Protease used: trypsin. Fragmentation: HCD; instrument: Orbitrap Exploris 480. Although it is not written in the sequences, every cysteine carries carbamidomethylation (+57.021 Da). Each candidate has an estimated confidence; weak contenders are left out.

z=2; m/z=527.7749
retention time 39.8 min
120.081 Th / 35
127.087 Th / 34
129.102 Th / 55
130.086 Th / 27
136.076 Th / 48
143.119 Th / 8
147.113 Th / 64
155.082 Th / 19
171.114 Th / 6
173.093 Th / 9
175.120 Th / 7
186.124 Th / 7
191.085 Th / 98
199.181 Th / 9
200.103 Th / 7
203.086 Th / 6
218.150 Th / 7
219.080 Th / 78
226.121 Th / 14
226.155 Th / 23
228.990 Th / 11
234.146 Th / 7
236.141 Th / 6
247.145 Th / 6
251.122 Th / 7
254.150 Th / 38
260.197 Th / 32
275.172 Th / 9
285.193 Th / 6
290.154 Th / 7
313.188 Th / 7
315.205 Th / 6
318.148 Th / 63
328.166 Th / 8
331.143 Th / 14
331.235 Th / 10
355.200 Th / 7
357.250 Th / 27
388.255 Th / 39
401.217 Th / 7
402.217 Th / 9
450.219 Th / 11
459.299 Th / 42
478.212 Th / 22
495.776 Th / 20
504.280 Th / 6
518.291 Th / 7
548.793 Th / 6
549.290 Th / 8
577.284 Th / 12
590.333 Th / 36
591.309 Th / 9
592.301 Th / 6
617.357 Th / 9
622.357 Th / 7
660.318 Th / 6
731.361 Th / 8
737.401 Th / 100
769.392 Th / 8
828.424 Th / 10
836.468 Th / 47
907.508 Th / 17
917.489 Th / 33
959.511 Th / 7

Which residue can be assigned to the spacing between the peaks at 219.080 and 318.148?
Between the peaks lies a gap of 99.068, matching valine (V), for which the residue mass is 99.068.

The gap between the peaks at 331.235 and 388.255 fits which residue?
Observed 57.020, residue mass 57.021, matched to glycine (G).

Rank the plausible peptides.
M[Oxidation]AVFMAGAIK - 99%

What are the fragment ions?
120.081: imm. F, 129.102: y1-H2O, 130.086: y1-NH3, 143.119: internal AV-CO, 147.113: y1, 155.082: b2-CH4SO, 171.114: internal AV, 191.085: a2, 200.103: internal AGA, 203.086: internal MA, 219.080: b2, 247.145: internal VF, 254.150: b3-CH4SO, 260.197: y2, 290.154: a3, 313.188: internal AGAI, 318.148: b3, 331.143: internal MAGA, 331.235: y3, 388.255: y4, 401.217: b4-CH4SO, 495.776: prec-CH4SO++, 590.333: y6, 660.318: b7-CH4SO, 737.401: y7, 836.468: y8, 907.508: y9

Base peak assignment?
The annotation at m/z 737.401 is y7, which stands for the last 7 residues (FMAGAIK), charge 1+.

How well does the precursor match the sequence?
The mass error is +0.1 ppm, as the calculated m/z is 527.7748.